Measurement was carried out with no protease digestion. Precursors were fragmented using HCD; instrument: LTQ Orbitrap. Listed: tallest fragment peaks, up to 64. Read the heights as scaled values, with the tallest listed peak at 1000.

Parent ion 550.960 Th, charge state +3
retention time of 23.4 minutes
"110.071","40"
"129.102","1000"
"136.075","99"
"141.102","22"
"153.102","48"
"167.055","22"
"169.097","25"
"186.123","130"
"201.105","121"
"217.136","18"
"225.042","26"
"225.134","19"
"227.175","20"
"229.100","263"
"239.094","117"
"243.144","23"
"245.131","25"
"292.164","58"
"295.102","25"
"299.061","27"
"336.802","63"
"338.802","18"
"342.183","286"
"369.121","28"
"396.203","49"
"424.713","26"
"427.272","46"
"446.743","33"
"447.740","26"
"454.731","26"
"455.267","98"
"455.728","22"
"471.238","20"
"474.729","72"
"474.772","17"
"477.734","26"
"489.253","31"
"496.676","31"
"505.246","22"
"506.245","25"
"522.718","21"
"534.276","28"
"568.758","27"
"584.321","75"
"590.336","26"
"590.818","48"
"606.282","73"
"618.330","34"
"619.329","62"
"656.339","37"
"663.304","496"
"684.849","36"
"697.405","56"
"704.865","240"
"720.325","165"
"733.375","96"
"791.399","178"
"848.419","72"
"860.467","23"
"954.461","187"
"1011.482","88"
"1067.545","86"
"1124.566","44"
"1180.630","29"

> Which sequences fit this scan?
GGKPMIIYKGGTSREG [0.85] / GKGPMIIYKGGTSREG [0.15]
The peaks leave doubt about the order of one residue pair.

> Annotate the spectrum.
y6 606.282
y7 663.304
y8 791.399
y8^2+ 396.203
y9 954.461
y9^2+ 477.734
y10 1067.545
y10^2+ 534.276
y11 1180.630
y11^2+ 590.818
y12^2+ 656.339
y13^2+ 704.865
b3 243.144
b5 471.238
b6 584.321
b7 697.405
b8 860.467
b3-H2O 225.134
int(PMI) 342.183
int(PMII) 455.267
int(PMIIY) 618.330
immonium Y 136.075

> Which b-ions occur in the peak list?
b3, b5, b6, b7 and b8.

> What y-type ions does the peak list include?
y6, y7, y8, y9, y10, y11, y12 and y13.

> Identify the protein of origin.
Gelsolin (GSN, P06396), residues 540 to 555.

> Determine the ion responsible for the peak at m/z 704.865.
m/z 704.865 is y13^2+: the last 13 residues (PMIIYKGGTSREG), charge 2+.